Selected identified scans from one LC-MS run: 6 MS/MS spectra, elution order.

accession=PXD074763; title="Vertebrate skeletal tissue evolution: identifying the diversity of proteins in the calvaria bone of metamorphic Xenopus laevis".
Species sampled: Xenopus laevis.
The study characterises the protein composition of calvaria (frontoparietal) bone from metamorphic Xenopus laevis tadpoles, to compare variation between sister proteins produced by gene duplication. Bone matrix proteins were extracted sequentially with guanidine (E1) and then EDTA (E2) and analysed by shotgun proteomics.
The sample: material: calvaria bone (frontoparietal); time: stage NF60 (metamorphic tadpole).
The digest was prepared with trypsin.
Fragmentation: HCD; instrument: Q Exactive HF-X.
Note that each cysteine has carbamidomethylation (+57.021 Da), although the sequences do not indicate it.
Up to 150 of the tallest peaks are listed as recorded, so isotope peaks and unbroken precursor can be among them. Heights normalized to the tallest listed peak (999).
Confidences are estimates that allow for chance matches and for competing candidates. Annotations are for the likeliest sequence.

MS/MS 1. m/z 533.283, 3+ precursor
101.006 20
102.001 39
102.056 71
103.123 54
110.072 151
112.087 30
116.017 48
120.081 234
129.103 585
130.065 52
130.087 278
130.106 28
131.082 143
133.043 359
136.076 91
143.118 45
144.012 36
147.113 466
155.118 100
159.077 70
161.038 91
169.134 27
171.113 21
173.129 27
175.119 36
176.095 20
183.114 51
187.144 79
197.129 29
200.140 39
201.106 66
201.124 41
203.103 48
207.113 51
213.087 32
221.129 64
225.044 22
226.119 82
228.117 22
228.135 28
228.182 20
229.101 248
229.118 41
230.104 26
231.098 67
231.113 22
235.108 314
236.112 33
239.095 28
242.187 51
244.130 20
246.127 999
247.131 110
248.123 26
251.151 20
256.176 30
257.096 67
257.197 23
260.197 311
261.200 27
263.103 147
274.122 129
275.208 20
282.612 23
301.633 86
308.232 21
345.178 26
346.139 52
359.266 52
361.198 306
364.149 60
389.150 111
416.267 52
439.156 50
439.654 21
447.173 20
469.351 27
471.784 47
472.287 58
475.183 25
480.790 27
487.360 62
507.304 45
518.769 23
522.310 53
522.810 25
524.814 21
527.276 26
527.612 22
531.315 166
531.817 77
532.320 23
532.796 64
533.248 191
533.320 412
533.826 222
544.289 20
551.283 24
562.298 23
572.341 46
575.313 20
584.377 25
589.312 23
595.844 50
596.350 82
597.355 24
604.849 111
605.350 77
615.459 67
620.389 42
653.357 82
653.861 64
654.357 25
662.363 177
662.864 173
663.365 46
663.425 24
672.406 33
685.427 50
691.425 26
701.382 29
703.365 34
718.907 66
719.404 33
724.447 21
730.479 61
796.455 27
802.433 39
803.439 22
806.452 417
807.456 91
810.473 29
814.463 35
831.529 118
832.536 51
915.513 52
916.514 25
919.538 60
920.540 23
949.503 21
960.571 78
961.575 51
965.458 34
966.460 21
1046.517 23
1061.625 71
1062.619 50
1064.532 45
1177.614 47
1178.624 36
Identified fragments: y1 +K = 147.113; y2 +I = 260.197; y3 +V = 359.266; y4 +K = 487.360; y5 +K = 615.459; y5 2+ = 308.232; y6 +D = 730.479; y7 +T = 831.529; y7 2+ = 416.267; y8 +E = 960.571; y8 2+ = 480.790; y9 +T = 1061.625; y9 2+ = 531.315; y10 2+ +F = 604.849; y11 2+ +D = 662.363; y12 2+ +L = 718.907; b2 +CL = 274.122; b3 +D = 389.150; y1-H2O = 129.103; y1-NH3 = 130.087; y2-H2O = 242.187; y4-H2O = 469.351; y8-H2O 2+ = 471.784; y9-H2O 2+ = 522.310; y10-H2O 2+ = 595.844; y11-H2O 2+ = 653.357; a1 = 133.043; a2 = 246.127; precursor-NH3 3+ = 527.276; internal-LD-CO = 201.124; internal-TE-CO = 203.103; internal-TE-H2O = 213.087; internal-LD = 229.118; internal-TE = 231.098; internal-DF-CO = 235.108; internal-DK = 244.130; internal-KK = 257.197; internal-DF = 263.103; internal-TDK = 345.178; internal-DFT-H2O = 346.139; internal-DFT = 364.149; internal-TETD = 447.173; E immonium = 102.056; F immonium = 120.081; y1-H2O M+1 = 130.106; internal-DF-CO M+1 = 236.112; a2 M+1 = 247.131; y2 M+1 = 261.200; y8-H2O 2+ M+1 = 472.287; y9-H2O 2+ M+1 = 522.810; precursor-NH3 3+ M+1 = 527.612; y9 2+ M+1 = 531.817; y9 2+ M+2 = 532.320; y10-H2O 2+ M+1 = 596.350; y10 2+ M+1 = 605.350; y11-H2O 2+ M+1 = 653.861; y11-H2O 2+ M+2 = 654.357; y11 2+ M+1 = 662.864; y11 2+ M+2 = 663.365; y12 2+ M+1 = 719.404; y7 M+1 = 832.536; y8 M+1 = 961.575; y9 M+1 = 1062.619
Sequence: CLDFTETDKKVIK via the M+1 peak (prob. 99%)

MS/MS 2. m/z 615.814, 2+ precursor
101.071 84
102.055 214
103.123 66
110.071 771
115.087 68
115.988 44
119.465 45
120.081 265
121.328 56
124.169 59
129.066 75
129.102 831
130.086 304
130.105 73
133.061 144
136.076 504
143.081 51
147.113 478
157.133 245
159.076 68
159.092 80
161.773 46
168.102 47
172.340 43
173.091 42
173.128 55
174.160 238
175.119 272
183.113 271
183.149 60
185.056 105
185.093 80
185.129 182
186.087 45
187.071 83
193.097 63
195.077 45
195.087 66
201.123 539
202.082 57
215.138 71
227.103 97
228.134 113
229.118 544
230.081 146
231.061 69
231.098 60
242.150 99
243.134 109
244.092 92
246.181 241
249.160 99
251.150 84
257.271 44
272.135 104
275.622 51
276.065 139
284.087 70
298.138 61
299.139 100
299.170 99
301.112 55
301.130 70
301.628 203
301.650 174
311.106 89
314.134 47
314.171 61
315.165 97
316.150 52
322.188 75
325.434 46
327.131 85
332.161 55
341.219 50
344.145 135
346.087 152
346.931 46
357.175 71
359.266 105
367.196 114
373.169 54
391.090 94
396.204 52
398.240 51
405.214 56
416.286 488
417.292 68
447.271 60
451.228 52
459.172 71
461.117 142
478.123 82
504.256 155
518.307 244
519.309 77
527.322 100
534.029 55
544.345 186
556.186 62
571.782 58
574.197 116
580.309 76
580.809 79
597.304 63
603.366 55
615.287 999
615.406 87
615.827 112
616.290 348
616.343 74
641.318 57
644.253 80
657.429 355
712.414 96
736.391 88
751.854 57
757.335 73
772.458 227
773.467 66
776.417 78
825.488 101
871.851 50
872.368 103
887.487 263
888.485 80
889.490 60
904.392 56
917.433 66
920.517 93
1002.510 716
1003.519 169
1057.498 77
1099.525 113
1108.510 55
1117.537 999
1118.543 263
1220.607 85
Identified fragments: y1 +K = 147.113; y2 +V = 246.181; y3 +L = 359.266; y4 +G = 416.286; y5 +Q = 544.345; y6 +L = 657.429; y7 +D = 772.458; y8 +D = 887.487; y9 +D = 1002.510; y10 +N(+0.98) = 1117.537; b2 +IN(+0.98) = 229.118; b3 +D = 344.145; b4 +D = 459.172; b5 +D = 574.197; b8 +LQG = 872.368; y1-H2O = 129.102; y1-NH3 = 130.086; y5-NH3 = 527.322; y10-H2O = 1099.525; b5-H2O = 556.186; a2 = 201.123; a3 = 316.150; internal-LQG = 299.170; internal-N(+0.98)DD = 346.087; internal-DLQ = 357.175; internal-QGLV = 398.240; internal-N(+0.98)DDD = 461.117; Q immonium = 101.071; y1-H2O M+1 = 130.105; y4 M+1 = 417.292; y7 M+1 = 773.467; y8 M+1 = 888.485; y8 M+2 = 889.490; y9 M+1 = 1003.519; y10 M+1 = 1118.543
Sequence: IN(+0.98)DDDLQGLVK (prob. 99%)

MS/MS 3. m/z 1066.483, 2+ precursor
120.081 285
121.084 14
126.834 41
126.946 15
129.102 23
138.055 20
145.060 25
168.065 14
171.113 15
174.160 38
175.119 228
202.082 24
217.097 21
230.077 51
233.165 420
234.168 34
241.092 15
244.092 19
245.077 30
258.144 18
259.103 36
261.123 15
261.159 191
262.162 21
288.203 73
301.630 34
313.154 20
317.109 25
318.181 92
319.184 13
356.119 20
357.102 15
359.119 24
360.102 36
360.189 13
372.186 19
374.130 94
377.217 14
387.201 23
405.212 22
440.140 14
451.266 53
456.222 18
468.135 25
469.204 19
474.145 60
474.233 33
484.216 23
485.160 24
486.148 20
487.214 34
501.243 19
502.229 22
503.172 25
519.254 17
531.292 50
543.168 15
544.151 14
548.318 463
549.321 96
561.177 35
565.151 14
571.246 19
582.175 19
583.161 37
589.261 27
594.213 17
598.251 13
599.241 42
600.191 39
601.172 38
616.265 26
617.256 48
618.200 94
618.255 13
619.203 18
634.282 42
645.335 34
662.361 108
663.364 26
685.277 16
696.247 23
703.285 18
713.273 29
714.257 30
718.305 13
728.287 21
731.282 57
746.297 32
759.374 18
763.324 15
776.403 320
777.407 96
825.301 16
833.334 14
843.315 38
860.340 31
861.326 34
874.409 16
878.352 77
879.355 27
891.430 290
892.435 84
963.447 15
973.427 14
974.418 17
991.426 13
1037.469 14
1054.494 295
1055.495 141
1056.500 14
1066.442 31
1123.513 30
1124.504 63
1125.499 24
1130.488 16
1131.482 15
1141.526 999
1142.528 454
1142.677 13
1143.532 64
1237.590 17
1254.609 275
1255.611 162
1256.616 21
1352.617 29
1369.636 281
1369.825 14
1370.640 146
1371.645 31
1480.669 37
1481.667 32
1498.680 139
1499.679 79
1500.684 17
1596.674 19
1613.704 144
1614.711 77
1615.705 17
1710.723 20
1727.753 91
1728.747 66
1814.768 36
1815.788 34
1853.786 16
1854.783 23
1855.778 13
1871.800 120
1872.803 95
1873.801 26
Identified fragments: y1 +R = 175.119; y2 +I = 288.203; y3 +Y = 451.266; y4 +P = 548.318; y5 +N = 662.361; y6 +N = 776.403; y7 +D = 891.430; y8 +Y = 1054.494; y9 +S = 1141.526; y10 +I = 1254.609; y11 +D = 1369.636; y12 +E = 1498.680; y13 +D = 1613.704; y14 +N = 1727.753; y15 +S = 1814.768; y16 +G = 1871.800; b2 +FL = 261.159; b3 +G = 318.181; b4 +S = 405.212; b5 +N = 519.254; b6 +D = 634.282; b7 +E = 763.324; b8 +D = 878.352; b9 +I = 991.426; y4-NH3 = 531.292; y5-NH3 = 645.335; y6-NH3 = 759.374; y7-NH3 = 874.409; y8-NH3 = 1037.469; y9-H2O = 1123.513; y9-NH3 = 1124.504; y10-NH3 = 1237.590; y11-NH3 = 1352.617; y12-H2O = 1480.669; y13-NH3 = 1596.674; y14-NH3 = 1710.723; y16-H2O = 1853.786; y16-NH3 = 1854.783; b4-H2O = 387.201; b5-H2O = 501.243; b5-NH3 = 502.229; b6-H2O = 616.265; b6-NH3 = 617.256; b7-NH3 = 746.297; b8-H2O = 860.340; b8-NH3 = 861.326; b9-H2O = 973.427; b9-NH3 = 974.418; a2 = 233.165; a4 = 377.217; a9 = 963.447; internal-GS = 145.060; internal-LG = 171.113; internal-SN = 202.082; internal-ND = 230.077; internal-GSN-H2O = 241.092; internal-DE = 245.077; internal-LGS = 258.144; internal-GSN = 259.103; internal-PY = 261.123; internal-SND = 317.109; internal-NDE = 359.119; internal-DED = 360.102; internal-LGSN = 372.186; internal-GSND = 374.130; internal-NDED = 474.145; F immonium = 120.081; F immonium M+1 = 121.084; a2 M+1 = 234.168; b2 M+1 = 262.162; b3 M+1 = 319.184; y4 M+1 = 549.321; b6-NH3 M+1 = 618.255; y5 M+1 = 663.364; y6 M+1 = 777.407; b8 M+1 = 879.355; y7 M+1 = 892.435; y8 M+1 = 1055.495; y8 M+2 = 1056.500; y9-NH3 M+1 = 1125.499; y9 M+1 = 1142.528; y9 M+2 = 1143.532; y10 M+1 = 1255.611; y10 M+2 = 1256.616; y11 M+1 = 1370.640; y11 M+2 = 1371.645; y12-H2O M+1 = 1481.667; y12 M+1 = 1499.679; y12 M+2 = 1500.684; y13 M+1 = 1614.711; y13 M+2 = 1615.705; y14 M+1 = 1728.747; y16-NH3 M+1 = 1855.778; y16 M+1 = 1872.803; y16 M+2 = 1873.801
Sequence: FLGSNDEDISYDNNPYIR (prob. 99%)

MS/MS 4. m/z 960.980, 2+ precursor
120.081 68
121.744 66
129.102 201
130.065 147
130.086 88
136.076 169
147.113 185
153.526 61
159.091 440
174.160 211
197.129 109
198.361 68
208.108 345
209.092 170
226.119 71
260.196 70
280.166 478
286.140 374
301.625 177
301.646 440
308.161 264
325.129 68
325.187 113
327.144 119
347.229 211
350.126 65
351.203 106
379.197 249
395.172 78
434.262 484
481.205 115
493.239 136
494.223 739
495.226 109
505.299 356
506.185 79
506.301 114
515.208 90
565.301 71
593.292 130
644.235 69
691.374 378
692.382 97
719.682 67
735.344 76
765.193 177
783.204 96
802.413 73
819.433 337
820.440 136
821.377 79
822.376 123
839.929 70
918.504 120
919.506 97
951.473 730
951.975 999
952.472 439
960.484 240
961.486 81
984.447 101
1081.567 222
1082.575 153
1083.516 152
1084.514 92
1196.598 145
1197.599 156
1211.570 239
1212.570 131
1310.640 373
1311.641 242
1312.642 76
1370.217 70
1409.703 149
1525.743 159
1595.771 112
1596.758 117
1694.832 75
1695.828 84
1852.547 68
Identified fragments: y1 +K = 147.113; y2 +L = 260.196; y3 +S = 347.229; y4 +S = 434.262; y5 +A = 505.299; y6 +W = 691.374; y7 +Q = 819.433; y8 +V = 918.504; y9 +Y = 1081.567; y10 +D = 1196.598; y11 +N = 1310.640; y12 +V = 1409.703; y14 +AD = 1595.771; y15 +V = 1694.832; b2 +QP = 226.119; b3 +V = 325.187; y1-H2O = 129.102; y1-NH3 = 130.086; y7-NH3 = 802.413; b2-H2O = 208.108; b2-NH3 = 209.092; b3-NH3 = 308.161; b4-NH3 = 379.197; b5-H2O = 493.239; b5-NH3 = 494.223; b6-NH3 = 593.292; b8-H2O = 821.377; b9-H2O = 984.447; b10-H2O = 1083.516; b11-H2O = 1211.570; precursor-H2O 2+ = 951.473; precursor-NH3 2+ = 951.975; precursor 2+ = 960.484; internal-PV = 197.129; internal-VAD = 286.140; Y immonium = 136.076; W immonium = 159.091; b5-NH3 M+1 = 495.226; y5 M+1 = 506.301; y6 M+1 = 692.382; y7 M+1 = 820.440; b8-H2O M+1 = 822.376; y8 M+1 = 919.506; precursor-NH3 2+ M+1 = 952.472; y9 M+1 = 1082.575; b10-H2O M+1 = 1084.514; y10 M+1 = 1197.599; b11-H2O M+1 = 1212.570; y11 M+1 = 1311.641; y11 M+2 = 1312.642; y15 M+1 = 1695.828
Sequence: QPVADVNDYVQWASSLK via the M+1 peak (prob. 99%)

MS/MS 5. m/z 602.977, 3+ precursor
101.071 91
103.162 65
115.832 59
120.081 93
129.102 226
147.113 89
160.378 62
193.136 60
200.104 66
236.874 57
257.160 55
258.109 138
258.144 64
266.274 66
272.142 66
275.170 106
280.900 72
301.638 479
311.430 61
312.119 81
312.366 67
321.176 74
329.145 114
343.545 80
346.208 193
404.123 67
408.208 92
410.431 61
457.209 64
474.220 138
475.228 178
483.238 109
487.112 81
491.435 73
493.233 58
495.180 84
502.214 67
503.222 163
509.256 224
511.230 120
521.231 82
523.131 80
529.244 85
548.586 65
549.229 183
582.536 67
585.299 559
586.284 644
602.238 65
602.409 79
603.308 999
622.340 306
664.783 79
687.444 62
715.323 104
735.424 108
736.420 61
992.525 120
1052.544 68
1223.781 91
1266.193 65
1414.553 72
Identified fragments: y1 +K = 147.113; y3 +SS = 321.176; y4 +S = 408.208; y5 +T = 509.256; y6 +L = 622.340; y7 +L = 735.424; y9 +EQ = 992.525; b7 = 715.323; y1-H2O = 129.102; Q immonium = 101.071
Sequence: SDQEAALVEQLLTSSSK via the M+1 peak (prob. 99%)

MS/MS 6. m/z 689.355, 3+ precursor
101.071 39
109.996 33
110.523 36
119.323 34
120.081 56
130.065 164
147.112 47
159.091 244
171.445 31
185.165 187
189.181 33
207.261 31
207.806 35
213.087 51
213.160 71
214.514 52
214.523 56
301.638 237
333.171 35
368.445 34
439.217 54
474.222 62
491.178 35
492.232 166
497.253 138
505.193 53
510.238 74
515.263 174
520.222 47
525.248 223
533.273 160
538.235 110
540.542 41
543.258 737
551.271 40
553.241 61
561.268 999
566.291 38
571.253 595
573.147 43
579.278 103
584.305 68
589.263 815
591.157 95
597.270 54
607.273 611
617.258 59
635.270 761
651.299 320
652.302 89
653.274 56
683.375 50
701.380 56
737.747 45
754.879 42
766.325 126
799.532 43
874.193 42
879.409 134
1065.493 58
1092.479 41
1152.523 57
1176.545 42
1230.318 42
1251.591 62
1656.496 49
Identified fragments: y1 +K = 147.112; y3 +YE = 439.217; y5 +PD = 651.299; y6 +D = 766.325; y7 +I = 879.409; y8 +W = 1065.493; y9 +S = 1152.523; y10 +V = 1251.591; b2 +VI = 213.160; b7 = 701.380; b6-H2O = 584.305; b7-H2O = 683.375; a2 = 185.165; Q immonium = 101.071; W immonium = 159.091; y5 M+1 = 652.302
Sequence: VISSQSVLVSWIDPDYEK via the M+1 peak (prob. 99%)